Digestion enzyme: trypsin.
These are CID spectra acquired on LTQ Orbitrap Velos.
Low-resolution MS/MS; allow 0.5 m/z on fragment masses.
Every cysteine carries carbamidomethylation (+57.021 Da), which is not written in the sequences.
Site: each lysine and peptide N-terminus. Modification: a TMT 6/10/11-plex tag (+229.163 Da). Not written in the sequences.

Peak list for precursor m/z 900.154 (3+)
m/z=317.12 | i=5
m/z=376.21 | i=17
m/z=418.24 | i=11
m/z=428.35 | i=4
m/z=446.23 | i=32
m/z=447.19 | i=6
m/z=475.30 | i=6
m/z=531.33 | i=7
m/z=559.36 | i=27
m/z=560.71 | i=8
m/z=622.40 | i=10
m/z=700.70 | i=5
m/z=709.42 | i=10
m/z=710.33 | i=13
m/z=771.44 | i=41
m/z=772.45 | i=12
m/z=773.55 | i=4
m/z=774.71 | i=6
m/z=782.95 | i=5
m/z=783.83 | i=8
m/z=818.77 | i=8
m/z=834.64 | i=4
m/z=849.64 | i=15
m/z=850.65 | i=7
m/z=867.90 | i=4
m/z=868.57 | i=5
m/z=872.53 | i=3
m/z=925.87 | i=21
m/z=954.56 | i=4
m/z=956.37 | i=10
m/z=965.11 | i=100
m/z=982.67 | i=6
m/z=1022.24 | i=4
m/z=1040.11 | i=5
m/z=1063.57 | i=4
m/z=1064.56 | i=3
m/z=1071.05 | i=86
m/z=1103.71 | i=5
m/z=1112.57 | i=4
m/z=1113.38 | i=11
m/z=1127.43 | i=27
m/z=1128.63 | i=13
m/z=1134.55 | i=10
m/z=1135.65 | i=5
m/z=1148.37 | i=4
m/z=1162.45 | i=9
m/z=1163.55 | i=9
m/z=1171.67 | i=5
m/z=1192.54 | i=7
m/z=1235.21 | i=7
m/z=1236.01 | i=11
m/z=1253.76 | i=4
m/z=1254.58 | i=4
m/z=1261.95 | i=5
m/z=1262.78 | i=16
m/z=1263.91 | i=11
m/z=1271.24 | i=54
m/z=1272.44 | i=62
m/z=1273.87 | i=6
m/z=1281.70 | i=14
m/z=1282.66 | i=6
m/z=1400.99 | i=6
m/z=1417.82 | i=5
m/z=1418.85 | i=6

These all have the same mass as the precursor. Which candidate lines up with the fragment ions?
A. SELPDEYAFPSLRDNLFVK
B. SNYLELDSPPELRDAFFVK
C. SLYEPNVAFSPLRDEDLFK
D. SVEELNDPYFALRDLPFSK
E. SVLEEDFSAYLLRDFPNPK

A (SELPDEYAFPSLRDNLFVK). The matched b and y ions number 24 for A, 11 for B, 4 for C, 5 for D and 5 for E.

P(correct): 99%
Ion assignments: 317.12 -> b1 | 376.21 -> y1 | 418.24 -> a2 | 446.23 -> b2 | 447.19 -> b2 13C | 475.30 -> y2 | 531.33 -> a3 | 559.36 -> b3 | 560.71 -> y7 2+ | 622.40 -> y3 | 709.42 -> y10 2+ | 771.44 -> b5 | 772.45 -> b5 13C | 782.95 -> y11 2+ | 818.77 -> y12 2+ | 849.64 -> y5 | 850.65 -> y5 13C | 867.90 -> b13 2+ | 925.87 -> b14 2+ | 982.67 -> b15 2+ | 1022.24 -> y15 2+ | 1063.57 -> b7 | 1071.05 -> y16 2+ | 1112.57 -> b17 2+ | 1127.43 -> y17 2+ | 1134.55 -> b8 | 1135.65 -> b8 13C | 1162.45 -> b18 2+ | 1281.70 -> b9 | 1282.66 -> b9 13C | 1417.82 -> y10